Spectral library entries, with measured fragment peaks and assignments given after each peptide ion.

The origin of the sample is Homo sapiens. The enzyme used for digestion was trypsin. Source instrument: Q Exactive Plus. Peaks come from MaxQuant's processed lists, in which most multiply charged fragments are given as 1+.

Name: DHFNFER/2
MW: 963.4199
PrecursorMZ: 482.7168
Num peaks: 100
70.066 76
72.081 38
74.061 5
84.045 17 Imm-E-H2O
84.081 32
85.011 18
86.097 100
87.056 4 Imm-N
88.040 6 a1
92.017 24
101.006 4
101.071 12
102.055 15 Imm-E
110.072 53 Imm-H
112.087 5 Imm-R-NH3
114.091 10
115.021 9
115.087 7
116.071 7
116.983 3
120.081 32 Imm-F
123.989 9
127.087 3
129.066 8
129.102 41
130.050 5
130.086 7
134.993 9
136.076 52
136.086 6
141.102 4
143.118 12
147.113 13
155.081 12
156.077 5
158.092 7 y1-NH3
159.076 5
160.043 12
161.027 2
166.061 5
166.966 2
169.133 3
170.045 3
172.108 5
173.092 3
173.129 6
175.119 34 y1
176.020 6
178.053 29
180.077 7
181.096 7
183.149 4
185.092 4
185.129 5
187.072 12
192.015 6
192.999 5
193.097 4
196.144 4
197.129 8
199.180 3
201.123 5
204.134 4
207.087 3
207.992 4
208.071 6
209.092 5
210.025 33
211.009 5
212.021 4
213.123 4
215.139 3
219.112 2
225.098 22 a2
226.081 6
227.175 3
234.124 3
235.082 15 b2-H2O
236.066 15
240.135 3
241.063 3
242.072 4
249.123 3
253.093 66 b2
262.118 11
269.124 6
272.171 6
283.139 9 y4 2+
297.119 5
349.049 5
400.162 4 b3
400.255 11
434.201 4 y3-NH3
451.231 5 y3
548.247 5 y4-NH3
565.272 25 y4
577.333 3
695.310 2 y5-NH3
712.340 57 y5
849.397 6 y6
Match confidence: firm, 98%

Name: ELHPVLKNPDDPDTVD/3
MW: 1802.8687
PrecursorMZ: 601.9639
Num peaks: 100
129.102 45
130.087 3
132.077 2
134.045 46 y1
138.067 2
147.076 2
158.093 2
159.092 3
167.081 3
169.134 3
173.129 3
175.119 5
178.054 11
179.037 4
184.108 9
185.056 2
185.093 10
185.164 2
195.113 16
197.129 9
198.124 9
203.066 5
209.092 33
210.025 37
211.009 15
212.021 3
213.087 23
213.122 2
213.160 5
215.139 8 a2
225.135 9
226.119 44
231.062 17
232.141 2
233.113 8 y2
235.119 4
241.132 2
242.186 2
243.146 32
244.130 7
254.114 11
268.129 7
296.123 21 int PDT-H2O
314.132 11 int PDT
315.179 9
323.135 13
328.114 25 int PDD
340.162 21
341.144 15
354.177 16
358.172 32
360.105 21
362.183 42 b3-H2O
369.140 9
372.188 8
380.193 100 b3
390.244 7
407.156 8
425.170 6 int PDDP
438.162 8
452.177 14
455.187 6
456.173 8
462.162 11
469.205 6
470.191 17
473.200 22
480.173 18
488.200 13
498.183 34
516.194 16
534.338 5
540.191 13 int PDDPD
552.350 8 int PVLKN
567.207 8
574.244 14
576.313 8 b5
584.233 15
585.216 19
620.821 10 b11-H2O 2+
629.827 8 b11 2+
671.392 6 b6-H2O
689.401 11 b6
728.367 5
736.368 3
764.427 4
777.385 2 b14-H2O 2+
879.457 25
913.521 3 b8-H2O
931.542 2 b8
1091.542 11
1125.615 4 b10-H2O
1143.612 8 b10
1174.573 17
1176.564 2
1192.587 7
1240.625 3 b11-H2O
1258.653 3 b11
1259.639 4
1554.758 3 b14-NH3
Match confidence: firm, 99%